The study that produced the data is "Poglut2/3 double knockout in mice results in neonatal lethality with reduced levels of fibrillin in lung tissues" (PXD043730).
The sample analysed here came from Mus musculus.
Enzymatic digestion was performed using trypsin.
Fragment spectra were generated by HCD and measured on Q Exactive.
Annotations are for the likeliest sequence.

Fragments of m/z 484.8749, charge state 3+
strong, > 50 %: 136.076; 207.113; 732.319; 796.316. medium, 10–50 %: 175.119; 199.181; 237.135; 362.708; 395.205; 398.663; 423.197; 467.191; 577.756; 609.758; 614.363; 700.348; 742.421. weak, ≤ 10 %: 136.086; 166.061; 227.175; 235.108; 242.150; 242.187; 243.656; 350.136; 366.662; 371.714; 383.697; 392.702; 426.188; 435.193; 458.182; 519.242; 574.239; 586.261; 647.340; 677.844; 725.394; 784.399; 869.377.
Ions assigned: immonium Y (136.076); y_1 (175.119); a_2 (207.113); b_2 (235.108); int. VH (237.135); y_5++ (350.136); y_6-CH4SO++ (366.662); y_6++ (398.663); int. ADVH (423.197); y_7-CH4SO++ (435.193); y_7-H2O++ (458.182); y_7++ (467.191); y_9++ (574.239); y_10-CH4SO++ (577.756); y_10++ (609.758); y_6-CH4SO (732.319); y_6 (796.316); y_7-CH4SO (869.377)
Peptide: AYADVHPMM(ox)MDR (confidence 50%) or AYADVHPM(ox)MMDR (confidence 25%) or AYADVHPMMM(ox)DR (confidence 25%)
The peaks do not settle the modification site.